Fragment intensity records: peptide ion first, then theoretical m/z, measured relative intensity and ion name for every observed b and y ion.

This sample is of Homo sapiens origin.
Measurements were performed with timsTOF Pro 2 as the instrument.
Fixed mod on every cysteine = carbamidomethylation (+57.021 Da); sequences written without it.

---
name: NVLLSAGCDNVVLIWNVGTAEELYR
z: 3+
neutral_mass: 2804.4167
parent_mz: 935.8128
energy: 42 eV
mz_values: [440.287, 527.319, 598.356, 709.352, 782.412, 881.436, 938.458, 938.502, 1037.526, 1143.546, 1242.615]
intensity_values: [71, 59, 100, 78, 27, 18, 15, 69, 38, 16, 16]
label: ["b4", "b5", "b6", "y5", "y13++", "y7", "y8", "y16++", "y9", "b11", "b12"]

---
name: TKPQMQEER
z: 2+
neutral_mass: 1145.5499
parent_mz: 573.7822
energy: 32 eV
mz_values: [304.162, 561.263, 692.303, 820.362, 917.415]
intensity_values: [49, 100, 45, 49, 24]
label: ["y2", "y4", "y5", "y6", "y7"]

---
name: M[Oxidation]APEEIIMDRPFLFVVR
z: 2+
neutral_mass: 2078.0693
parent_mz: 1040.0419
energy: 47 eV
mz_values: [800.386, 877.529, 931.426, 1033.630, 1046.453]
intensity_values: [100, 73, 100, 29, 84]
label: ["b7", "y7", "b8", "y8", "b9"]

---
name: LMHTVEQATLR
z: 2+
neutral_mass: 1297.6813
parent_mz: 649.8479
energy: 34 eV
mz_values: [382.191, 389.251, 460.288, 483.238, 588.346, 711.349, 717.389, 816.457, 839.408, 910.445, 917.505, 1054.564, 1124.577, 1185.604]
intensity_values: [6, 23, 19, 50, 34, 17, 100, 43, 12, 39, 57, 25, 5, 27]
label: ["b3", "y3", "y4", "b4", "y5", "b6", "y6", "y7", "b7", "b8", "y8", "y9", "b10", "y10"]

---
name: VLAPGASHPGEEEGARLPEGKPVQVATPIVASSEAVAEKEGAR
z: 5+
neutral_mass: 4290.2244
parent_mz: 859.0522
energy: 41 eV
mz_values: [345.182, 438.271, 596.340, 652.826, 689.358, 702.360, 760.395, 779.884, 807.428, 857.952, 859.463, 930.500, 943.005, 1007.034, 1059.543, 1233.607, 1304.644]
intensity_values: [14, 17, 31, 100, 31, 75, 67, 44, 65, 14, 14, 14, 82, 78, 14, 97, 14]
label: ["y6++", "b5", "b7", "y13++", "y6", "y14++", "y7", "b16++", "y16++", "y17++", "y8", "y9", "y19++", "y20++", "y10", "y12", "y13"]